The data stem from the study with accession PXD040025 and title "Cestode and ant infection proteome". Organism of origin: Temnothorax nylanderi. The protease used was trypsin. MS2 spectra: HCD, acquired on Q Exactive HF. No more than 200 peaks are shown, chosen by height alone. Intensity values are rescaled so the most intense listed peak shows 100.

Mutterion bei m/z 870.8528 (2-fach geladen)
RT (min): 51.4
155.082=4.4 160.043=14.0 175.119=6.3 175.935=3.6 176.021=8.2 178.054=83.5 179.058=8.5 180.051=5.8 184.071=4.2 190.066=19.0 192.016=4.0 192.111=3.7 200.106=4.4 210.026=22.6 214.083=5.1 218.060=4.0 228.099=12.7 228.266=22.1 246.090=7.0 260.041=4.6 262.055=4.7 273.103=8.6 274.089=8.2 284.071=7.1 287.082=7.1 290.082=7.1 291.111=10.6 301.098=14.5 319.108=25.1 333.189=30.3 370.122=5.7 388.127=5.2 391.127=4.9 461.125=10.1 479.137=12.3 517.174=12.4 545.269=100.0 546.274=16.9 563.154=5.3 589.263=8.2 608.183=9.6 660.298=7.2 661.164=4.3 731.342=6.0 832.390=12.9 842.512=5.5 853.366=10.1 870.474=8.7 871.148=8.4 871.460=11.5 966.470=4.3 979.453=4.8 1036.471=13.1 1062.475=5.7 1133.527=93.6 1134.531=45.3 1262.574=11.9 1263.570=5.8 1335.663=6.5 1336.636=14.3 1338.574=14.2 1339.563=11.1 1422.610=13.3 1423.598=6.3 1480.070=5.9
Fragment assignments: y(1)+ +R = 175.119, y(3)+ +TG = 333.189, y(5)+ +PD = 545.269, y(6)+ +D = 660.298, y(7)+ +A = 731.342, y(8)+ +T = 832.390, y(9)+ +F = 979.453, y(10)+ +G = 1036.471, y(11)+ +P = 1133.527, y(12)+ +E = 1262.574, y(13)+ +C(+57.02) = 1422.610, b(1)+ +(+57.02)-C(+57.02) = 218.060, b(2)+ +T = 319.108, b(3)+ +C(+57.02) = 479.137, b(4)+ +E = 608.183, b(2)-H2O+ = 301.098, b(3)-H2O+ = 461.125, a(1)+ = 190.066, a(2)+ = 291.111, int. PG = 155.082, int. C(+57.02)E = 290.082, int. TC(+57.02)E = 391.127, int. PGFTAD = 589.263, y(5)+ iso1 = 546.274, y(11)+ iso1 = 1134.531, y(12)+ iso1 = 1263.570
ID: (+57.02)-C(+57.02)TC(+57.02)EPGFTADPDTGR
Certainty: 0.90
Modified residues: carbamidomethylation on the N-terminus, carbamidomethylation on C1 and carbamidomethylation on C3
Molecular formula: C69H105N21O28S2
Calculated mass: 1739.6879 Da
Matched intensity: 56%
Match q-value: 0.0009
Precursor neutral mass: 1739.691 Da